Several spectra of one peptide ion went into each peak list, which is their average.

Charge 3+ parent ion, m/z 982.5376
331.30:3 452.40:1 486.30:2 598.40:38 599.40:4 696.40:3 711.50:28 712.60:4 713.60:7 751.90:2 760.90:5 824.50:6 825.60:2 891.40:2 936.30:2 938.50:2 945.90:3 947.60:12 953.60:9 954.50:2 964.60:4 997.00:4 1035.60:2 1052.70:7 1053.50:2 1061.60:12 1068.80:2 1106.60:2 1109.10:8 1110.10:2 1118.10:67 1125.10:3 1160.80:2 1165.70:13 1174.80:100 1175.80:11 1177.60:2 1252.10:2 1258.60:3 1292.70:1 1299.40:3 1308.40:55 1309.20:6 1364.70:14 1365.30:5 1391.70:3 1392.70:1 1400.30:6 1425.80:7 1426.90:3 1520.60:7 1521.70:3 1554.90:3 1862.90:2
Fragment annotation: y3 = 331.30 | y6 = 598.40 | y7 = 711.50 | y8 = 824.50 | y9 = 953.60 | y10 = 1052.70 | y11 = 1165.70 | y13 = 1425.80 | y13++ = 713.60 | y14 = 1554.90 | b12 = 1106.60 | b13 = 1177.60 | b14 = 1292.70 | b15 = 1391.70 | b15++ = 696.40 | b16 = 1520.60 | b16++ = 760.90 | b18++ = 891.40 | b19++ = 947.60 | b21++ = 1061.60 | b22++ = 1118.10 | b23++ = 1174.80 | b25++ = 1258.60 | b26++ = 1308.40 | b27++ = 1364.70 | b28++ = 1400.30 | b19-H2O++ = 938.50 | b22-H2O++ = 1109.10 | b26-H2O++ = 1299.40 | y6 isotope = 599.40 | y7 isotope = 712.60 | y8 isotope = 825.60 | y9 isotope = 954.50 | y10 isotope = 1053.50 | b15 isotope = 1392.70 | y13 isotope = 1426.90 | b16 isotope = 1521.70
Hits:
  GLEAVANHGSVAADVEPYLVELLPAVIAK (prob. 0.99)
Chemical formula: C134H217N33O41
Matched intensity: 89%
Bond coverage: 15 of 28
Protein match: Elongation factor 3 (tef3, O94489)
Residues the ladder does not order: G1-A12, P17-Y18, P24-A25

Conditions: Species sampled: Schizosaccharomyces pombe. For these spectra the fragmentation method was CID. The fragment scans are low resolution (about ±0.5 m/z).